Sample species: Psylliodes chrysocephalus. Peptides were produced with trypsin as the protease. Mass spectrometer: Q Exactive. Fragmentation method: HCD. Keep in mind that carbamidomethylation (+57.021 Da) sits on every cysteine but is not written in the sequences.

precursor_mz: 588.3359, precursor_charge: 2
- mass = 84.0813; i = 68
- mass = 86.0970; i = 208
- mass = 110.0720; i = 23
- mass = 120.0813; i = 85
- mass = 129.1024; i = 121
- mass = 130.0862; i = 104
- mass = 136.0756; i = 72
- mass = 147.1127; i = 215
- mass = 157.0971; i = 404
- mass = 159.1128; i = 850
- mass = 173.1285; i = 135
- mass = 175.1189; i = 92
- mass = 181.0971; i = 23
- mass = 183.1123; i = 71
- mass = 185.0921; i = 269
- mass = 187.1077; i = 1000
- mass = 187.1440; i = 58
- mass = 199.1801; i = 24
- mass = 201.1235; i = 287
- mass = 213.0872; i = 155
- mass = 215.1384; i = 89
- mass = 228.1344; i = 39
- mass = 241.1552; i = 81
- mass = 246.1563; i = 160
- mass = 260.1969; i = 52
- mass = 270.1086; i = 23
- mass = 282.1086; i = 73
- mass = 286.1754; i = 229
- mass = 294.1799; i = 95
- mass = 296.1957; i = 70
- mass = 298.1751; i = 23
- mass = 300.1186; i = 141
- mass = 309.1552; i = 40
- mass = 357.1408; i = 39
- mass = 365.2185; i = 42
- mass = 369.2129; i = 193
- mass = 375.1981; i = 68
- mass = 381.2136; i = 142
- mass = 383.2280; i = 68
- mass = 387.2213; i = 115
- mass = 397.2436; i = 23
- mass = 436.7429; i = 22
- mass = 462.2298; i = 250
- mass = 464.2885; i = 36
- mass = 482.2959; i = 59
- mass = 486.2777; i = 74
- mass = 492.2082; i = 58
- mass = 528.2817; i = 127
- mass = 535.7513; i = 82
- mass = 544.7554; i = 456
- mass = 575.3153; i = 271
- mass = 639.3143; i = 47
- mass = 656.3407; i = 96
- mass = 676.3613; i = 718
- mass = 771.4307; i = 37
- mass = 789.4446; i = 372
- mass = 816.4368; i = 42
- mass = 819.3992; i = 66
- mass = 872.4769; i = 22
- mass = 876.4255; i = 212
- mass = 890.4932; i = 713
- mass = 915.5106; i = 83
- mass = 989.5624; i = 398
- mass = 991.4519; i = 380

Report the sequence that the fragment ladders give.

The neutral mass is 1174.657 Da for the 2+ precursor at m/z 588.3359.

In the y series, reading runs from the C-terminus and begins at water plus a proton (19.018):
y1 175.1189: +156.1011 = R
y2 246.1563: +71.0374 = A
y3 375.1981: +129.0418 = E
y4 462.2298: +87.0317 = S
y5 575.3153: +113.0855 = L/I
y6 676.3613: +101.0460 = T
y7 789.4446: +113.0833 = L/I
y8 890.4932: +101.0486 = T
y9 989.5624: +99.0692 = V
Step from the last y ion to MH+: 186.10 = a gap that may be S + V (this step gives no order)

Reading the b ions from the N-terminus, with a proton (1.007) as the start:
b2 187.1077: +186.1004 = a gap that may be S + V (this step gives no order)
b3 286.1754: +99.0677 = V
b4 387.2213: +101.0459 = T

These singly charged ions give only part of the sequence: [gap 186.1004]VTLTLSEAR. Leu and Ile weigh the same, so both are written L.

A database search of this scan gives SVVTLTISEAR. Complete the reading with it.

- SV: calculated 186.100, observed 186.1004
The whole peptide comes to 1174.656 Da, against 1174.657 measured.

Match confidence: high, 99%
Ions assigned: 86.0970 is immonium L/I; 159.1128 is a2; 173.1285 is int. VT-CO; 175.1189 is y1; 183.1123 is int. VT-H2O; 187.1077 is b2; 187.1440 is int. TL-CO; 201.1235 is int. VT; 215.1384 is int. TL; 246.1563 is y2; 286.1754 is b3; 369.2129 is b4-H2O; 375.1981 is y3; 387.2213 is b4; 436.7429 is y8-H2O^2; 462.2298 is y4; 482.2959 is b5-H2O; 486.2777 is y9-H2O^2; 575.3153 is y5; 676.3613 is y6; 771.4307 is y7-H2O; 789.4446 is y7; 872.4769 is y8-H2O; 890.4932 is y8; 989.5624 is y9